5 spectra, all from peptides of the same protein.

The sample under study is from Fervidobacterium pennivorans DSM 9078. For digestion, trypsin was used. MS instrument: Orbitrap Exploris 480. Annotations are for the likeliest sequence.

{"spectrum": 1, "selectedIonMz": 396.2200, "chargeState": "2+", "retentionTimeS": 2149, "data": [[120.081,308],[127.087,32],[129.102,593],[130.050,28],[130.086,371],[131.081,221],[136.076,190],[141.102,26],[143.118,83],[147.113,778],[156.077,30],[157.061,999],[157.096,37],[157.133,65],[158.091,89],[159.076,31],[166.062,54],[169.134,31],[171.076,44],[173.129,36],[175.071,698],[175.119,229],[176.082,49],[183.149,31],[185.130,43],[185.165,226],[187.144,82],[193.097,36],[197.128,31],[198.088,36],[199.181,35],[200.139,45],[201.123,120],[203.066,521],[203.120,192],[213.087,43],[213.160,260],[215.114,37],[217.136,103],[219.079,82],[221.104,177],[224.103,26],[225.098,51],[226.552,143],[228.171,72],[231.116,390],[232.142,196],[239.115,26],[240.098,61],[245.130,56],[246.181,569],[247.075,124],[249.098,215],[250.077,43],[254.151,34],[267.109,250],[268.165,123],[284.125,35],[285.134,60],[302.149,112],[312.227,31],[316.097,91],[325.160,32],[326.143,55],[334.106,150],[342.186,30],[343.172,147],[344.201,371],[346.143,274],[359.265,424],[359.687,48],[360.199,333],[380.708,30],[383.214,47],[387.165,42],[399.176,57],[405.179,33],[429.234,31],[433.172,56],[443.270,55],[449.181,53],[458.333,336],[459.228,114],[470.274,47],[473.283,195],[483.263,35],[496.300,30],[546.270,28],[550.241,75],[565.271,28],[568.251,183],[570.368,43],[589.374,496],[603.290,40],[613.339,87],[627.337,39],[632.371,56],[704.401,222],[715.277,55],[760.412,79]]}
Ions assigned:
* 147.11 = y1 +K
* 246.18 = y2 +V
* 359.27 = y3 +L
* 458.33 = y4 +V
* 589.37 = y5 +M
* 704.40 = y6 +D
* 203.07 = b2 +SD
* 334.11 = b3 +M
* 433.17 = b4 +V
* 129.10 = y1-H2O
* 130.09 = y1-NH3
* 228.17 = y2-H2O
* 316.10 = b3-H2O
* 175.07 = a2
* 405.18 = a4
* 312.23 = int VLV
* 344.20 = int MVL
* 346.14 = int DMV
* 443.27 = int MVLV
* 459.23 = int DMVL
First choice: SDMVLVK (99%)

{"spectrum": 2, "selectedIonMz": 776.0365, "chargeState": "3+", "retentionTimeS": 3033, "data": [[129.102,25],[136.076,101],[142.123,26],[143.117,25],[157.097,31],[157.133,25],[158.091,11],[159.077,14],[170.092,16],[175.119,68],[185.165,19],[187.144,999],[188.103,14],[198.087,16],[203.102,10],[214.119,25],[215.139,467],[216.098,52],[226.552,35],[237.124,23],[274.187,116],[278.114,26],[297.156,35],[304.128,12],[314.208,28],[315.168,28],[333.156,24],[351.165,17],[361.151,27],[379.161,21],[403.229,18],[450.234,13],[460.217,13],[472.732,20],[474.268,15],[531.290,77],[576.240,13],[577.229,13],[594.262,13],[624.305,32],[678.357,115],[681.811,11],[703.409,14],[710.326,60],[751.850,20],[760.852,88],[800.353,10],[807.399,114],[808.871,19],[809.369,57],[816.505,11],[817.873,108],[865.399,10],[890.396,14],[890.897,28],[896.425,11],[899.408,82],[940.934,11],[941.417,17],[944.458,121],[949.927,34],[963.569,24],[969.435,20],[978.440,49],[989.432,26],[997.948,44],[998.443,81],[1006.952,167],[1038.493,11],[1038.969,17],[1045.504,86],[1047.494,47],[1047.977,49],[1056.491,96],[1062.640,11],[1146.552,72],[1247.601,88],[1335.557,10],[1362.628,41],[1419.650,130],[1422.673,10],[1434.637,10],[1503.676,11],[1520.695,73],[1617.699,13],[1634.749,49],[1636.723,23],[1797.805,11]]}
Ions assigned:
* 175.12 = y1 +R
* 274.19 = y2 +V
* 403.23 = y3 +E
* 474.27 = y4 +A
* 531.29 = y5 +G
* 678.36 = y6 +F
* 807.40 = y7 +E
* 944.46 = y8 +H
* 472.73 = y8++
* 1045.50 = y9 +T
* 1146.55 = y10 +T
* 1247.60 = y11 +T
* 624.31 = y11++
* 1362.63 = y12 +D
* 681.81 = y12++
* 1419.65 = y13 +G
* 710.33 = y13++
* 1520.70 = y14 +T
* 760.85 = y14++
* 1634.75 = y15 +N
* 817.87 = y15++
* 1797.81 = y16 +Y
* 899.41 = y16++
* 949.93 = y17++ +T
* 978.44 = y18++ +G
* 1006.95 = y19++ +G
* 1056.49 = y20++ +V
* 215.14 = b2 +TI
* 314.21 = b3 +V
* 158.09 = y1-NH3
* 1503.68 = y14-NH3
* 1617.70 = y15-NH3
* 808.87 = y15-H2O++
* 890.40 = y16-H2O++
* 890.90 = y16-NH3++
* 941.42 = y17-NH3++
* 969.44 = y18-H2O++
* 997.95 = y19-H2O++
* 998.44 = y19-NH3++
* 1047.98 = y20-NH3++
* 187.14 = a2
* 129.10 = int VG-CO
* 157.10 = int VG
* 159.08 = int GT
* 188.10 = int NT-CO
* 198.09 = int NT-H2O
* 203.10 = int TT
* 214.12 = int VGG
* 216.10 = int NT
* 278.11 = int YN
* 315.17 = int VGGT
* 361.15 = int TYN-H2O
* 379.16 = int TYN
* 136.08 = immonium Y
First choice: TIVGGTYNTGDTTTHEFGAEVR (99%)

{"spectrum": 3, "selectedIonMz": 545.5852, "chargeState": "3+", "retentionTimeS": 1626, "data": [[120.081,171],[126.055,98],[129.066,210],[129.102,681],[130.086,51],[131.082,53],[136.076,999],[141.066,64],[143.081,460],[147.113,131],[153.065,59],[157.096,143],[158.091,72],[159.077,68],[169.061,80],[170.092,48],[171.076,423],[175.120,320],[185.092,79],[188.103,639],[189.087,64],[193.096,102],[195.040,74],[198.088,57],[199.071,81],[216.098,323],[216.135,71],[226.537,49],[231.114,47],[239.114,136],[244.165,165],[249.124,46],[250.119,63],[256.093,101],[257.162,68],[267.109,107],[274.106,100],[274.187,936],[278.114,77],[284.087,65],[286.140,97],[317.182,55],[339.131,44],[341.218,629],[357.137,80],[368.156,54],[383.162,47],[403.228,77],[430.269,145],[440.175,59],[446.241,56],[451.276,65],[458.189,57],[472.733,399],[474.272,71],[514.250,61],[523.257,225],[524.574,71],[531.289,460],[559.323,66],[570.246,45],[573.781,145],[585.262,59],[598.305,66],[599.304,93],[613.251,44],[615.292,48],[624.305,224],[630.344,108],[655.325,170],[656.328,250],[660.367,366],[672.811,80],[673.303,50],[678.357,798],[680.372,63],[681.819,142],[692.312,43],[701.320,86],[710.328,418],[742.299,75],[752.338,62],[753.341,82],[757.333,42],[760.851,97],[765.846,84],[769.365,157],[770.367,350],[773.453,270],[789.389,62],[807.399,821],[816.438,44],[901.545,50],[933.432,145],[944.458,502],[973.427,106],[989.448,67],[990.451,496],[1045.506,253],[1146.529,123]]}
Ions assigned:
* 175.12 = y1 +R
* 274.19 = y2 +V
* 403.23 = y3 +E
* 474.27 = y4 +A
* 531.29 = y5 +G
* 678.36 = y6 +F
* 807.40 = y7 +E
* 944.46 = y8 +H
* 472.73 = y8++
* 1045.51 = y9 +T
* 523.26 = y9++
* 573.78 = y10++ +T
* 624.31 = y11++ +T
* 681.82 = y12++ +D
* 710.33 = y13++ +G
* 760.85 = y14++ +T
* 216.10 = b2 +NT
* 158.09 = y1-NH3
* 257.16 = y2-NH3
* 789.39 = y7-H2O
* 514.25 = y9-H2O++
* 672.81 = y12-H2O++
* 673.30 = y12-NH3++
* 701.32 = y13-H2O++
* 752.34 = y14-NH3++
* 198.09 = b2-H2O
* 199.07 = b2-NH3
* 256.09 = b3-NH3
* 188.10 = a2
* 129.07 = int GA
* 131.08 = int TG-CO
* 141.07 = int TG-H2O
* 159.08 = int TG
* 239.11 = int TH
* 267.11 = int HE
* 274.11 = int TGD
* 368.16 = int THE
* 120.08 = immonium F
First choice: NTGDTTTHEFGAEVR (99%)

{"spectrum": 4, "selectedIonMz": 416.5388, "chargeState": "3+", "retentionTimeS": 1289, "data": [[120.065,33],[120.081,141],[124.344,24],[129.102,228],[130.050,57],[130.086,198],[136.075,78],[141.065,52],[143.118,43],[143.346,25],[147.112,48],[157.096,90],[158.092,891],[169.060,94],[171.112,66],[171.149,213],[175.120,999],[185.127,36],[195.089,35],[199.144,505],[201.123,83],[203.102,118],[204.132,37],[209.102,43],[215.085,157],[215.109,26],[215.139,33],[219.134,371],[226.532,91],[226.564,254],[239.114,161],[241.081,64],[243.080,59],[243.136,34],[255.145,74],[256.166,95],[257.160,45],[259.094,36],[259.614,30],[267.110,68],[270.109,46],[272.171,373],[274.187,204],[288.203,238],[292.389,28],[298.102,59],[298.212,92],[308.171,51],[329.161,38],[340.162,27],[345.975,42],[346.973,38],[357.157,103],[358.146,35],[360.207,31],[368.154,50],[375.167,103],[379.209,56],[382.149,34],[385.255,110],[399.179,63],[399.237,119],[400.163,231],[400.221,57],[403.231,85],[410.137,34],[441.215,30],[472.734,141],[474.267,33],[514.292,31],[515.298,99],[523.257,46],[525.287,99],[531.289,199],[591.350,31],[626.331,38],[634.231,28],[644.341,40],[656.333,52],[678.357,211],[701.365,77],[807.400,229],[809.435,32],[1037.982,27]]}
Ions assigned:
* 175.12 = y1 +R
* 274.19 = y2 +V
* 403.23 = y3 +E
* 474.27 = y4 +A
* 531.29 = y5 +G
* 678.36 = y6 +F
* 807.40 = y7 +E
* 472.73 = y8++ +H
* 523.26 = y9++ +T
* 203.10 = b2 +TT
* 158.09 = y1-NH3
* 257.16 = y2-NH3
* 340.16 = int TTH
* 368.15 = int THE
* 120.08 = immonium F
First choice: TTTHEFGAEVR (99%)

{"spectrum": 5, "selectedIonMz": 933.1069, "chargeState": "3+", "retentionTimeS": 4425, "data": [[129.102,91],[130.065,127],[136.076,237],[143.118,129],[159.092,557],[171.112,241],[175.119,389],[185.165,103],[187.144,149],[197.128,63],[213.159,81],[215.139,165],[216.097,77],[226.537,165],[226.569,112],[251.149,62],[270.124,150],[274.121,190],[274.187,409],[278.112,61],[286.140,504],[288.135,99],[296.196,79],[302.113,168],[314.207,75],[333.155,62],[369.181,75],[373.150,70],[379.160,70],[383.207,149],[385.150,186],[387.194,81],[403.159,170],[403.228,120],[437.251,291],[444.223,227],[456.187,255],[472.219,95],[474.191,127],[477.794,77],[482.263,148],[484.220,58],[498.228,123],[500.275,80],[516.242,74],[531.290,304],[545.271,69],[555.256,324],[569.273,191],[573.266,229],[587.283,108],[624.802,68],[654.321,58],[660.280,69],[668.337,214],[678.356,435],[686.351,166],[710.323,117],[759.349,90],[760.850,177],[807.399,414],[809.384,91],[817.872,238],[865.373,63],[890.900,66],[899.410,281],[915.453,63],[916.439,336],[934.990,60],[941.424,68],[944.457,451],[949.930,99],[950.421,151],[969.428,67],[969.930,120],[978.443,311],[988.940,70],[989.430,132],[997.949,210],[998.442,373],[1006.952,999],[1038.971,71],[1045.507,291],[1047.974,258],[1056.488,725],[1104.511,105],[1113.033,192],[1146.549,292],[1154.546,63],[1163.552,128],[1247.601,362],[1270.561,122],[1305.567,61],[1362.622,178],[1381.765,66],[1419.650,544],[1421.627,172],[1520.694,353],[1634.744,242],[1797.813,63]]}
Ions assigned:
* 175.12 = y1 +R
* 274.19 = y2 +V
* 403.23 = y3 +E
* 531.29 = y5 +GA
* 678.36 = y6 +F
* 807.40 = y7 +E
* 944.46 = y8 +H
* 1045.51 = y9 +T
* 1146.55 = y10 +T
* 1247.60 = y11 +T
* 1362.62 = y12 +D
* 1419.65 = y13 +G
* 710.32 = y13++
* 1520.69 = y14 +T
* 760.85 = y14++
* 1634.74 = y15 +N
* 817.87 = y15++
* 1797.81 = y16 +Y
* 899.41 = y16++
* 949.93 = y17++ +T
* 978.44 = y18++ +G
* 1006.95 = y19++ +G
* 1056.49 = y20++ +V
* 1113.03 = y21++ +I
* 171.11 = b2 +VA
* 286.14 = b3 +D
* 472.22 = b4 +W
* 573.27 = b5 +T
* 686.35 = b6 +I
* 890.90 = y16-NH3++
* 941.42 = y17-NH3++
* 969.43 = y18-H2O++
* 969.93 = y18-NH3++
* 997.95 = y19-H2O++
* 998.44 = y19-NH3++
* 1047.97 = y20-NH3++
* 1104.51 = y21-NH3++
* 1154.55 = y22-H2O++
* 555.26 = b5-H2O
* 668.34 = b6-H2O
* 143.12 = a2
* 444.22 = a4
* 545.27 = a5
* 185.17 = int IV-CO
* 187.14 = int TI-CO
* 197.13 = int TI-H2O
* 213.16 = int IV
* 215.14 = int TI
* 216.10 = int NT
* 270.12 = int WT-H2O
* 278.11 = int YN
* 288.14 = int WT
* 296.20 = int TIV-H2O
* 302.11 = int DW
* 314.21 = int TIV
* 373.15 = int ADW
* 379.16 = int TYN
* 385.15 = int DWT-H2O
* 403.16 = int DWT
* 516.24 = int DWTI
* 136.08 = immonium Y
* 159.09 = immonium W
First choice: VADWTIVGGTYNTGDTTTHEFGAEVR (99%)

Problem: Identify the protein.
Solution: Uncharacterized protein (Ferpe_1924, H9UEN0).

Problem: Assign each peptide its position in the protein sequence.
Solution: SDMVLVK (164-170), VADWTIVGGTYNTGDTTTHEFGAEVR (173-198), TIVGGTYNTGDTTTHEFGAEVR (177-198), NTGDTTTHEFGAEVR (184-198), TTTHEFGAEVR (188-198).

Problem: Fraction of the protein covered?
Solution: The coverage comes to 33 of 445 residues, or 7%.